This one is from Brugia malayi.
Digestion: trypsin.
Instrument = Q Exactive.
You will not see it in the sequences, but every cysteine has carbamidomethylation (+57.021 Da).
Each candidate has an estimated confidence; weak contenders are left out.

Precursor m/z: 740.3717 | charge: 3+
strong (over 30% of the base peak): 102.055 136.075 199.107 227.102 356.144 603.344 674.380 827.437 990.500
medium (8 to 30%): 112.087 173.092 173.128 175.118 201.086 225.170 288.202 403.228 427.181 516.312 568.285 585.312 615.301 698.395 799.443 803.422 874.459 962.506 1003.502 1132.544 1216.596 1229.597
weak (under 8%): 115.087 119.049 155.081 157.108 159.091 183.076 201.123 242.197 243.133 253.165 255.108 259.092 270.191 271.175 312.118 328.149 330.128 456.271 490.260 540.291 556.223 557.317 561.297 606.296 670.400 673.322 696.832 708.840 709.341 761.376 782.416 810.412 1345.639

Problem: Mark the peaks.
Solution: 288.202 y2, 403.228 y3, 516.312 y4, 603.344 y5, 674.380 y6, 803.422 y7, 874.459 y8, 1003.502 y9, 1132.544 y10, 1229.597 y11, 615.301 y11++, 696.832 y12++, 270.191 b2, 456.271 b3, 585.312 b4, 698.395 b5, 827.437 b6, 990.500 b7, 1216.596 b9, 1345.639 b10, 673.322 b10++, 708.840 b11++, 271.175 y2-NH3, 606.296 y11-H2O++, 253.165 b2-NH3, 568.285 b4-NH3, 810.412 b6-NH3, 242.197 a2, 557.317 a4, 670.400 a5, 799.443 a6, 962.506 a7, 173.092 int(EA-CO), 173.128 int(SL-CO), 183.076 int(EA-H2O), 199.107 int(PE-CO), 201.086 int(EA), 201.123 int(SL), 227.102 int(PE), 243.133 int(EL), 259.092 int(EE), 312.118 int(EEA-H2O), 330.128 int(EEA), 356.144 int(PEE), 427.181 int(PEEA), 556.223 int(PEEAE), 102.055 imm E, 112.087 imm R-NH3, 136.075 imm Y, 159.091 imm W, 709.341 b11++ M+1

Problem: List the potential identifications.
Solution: RIWELEYPEEAEASLDRL, probability 0.99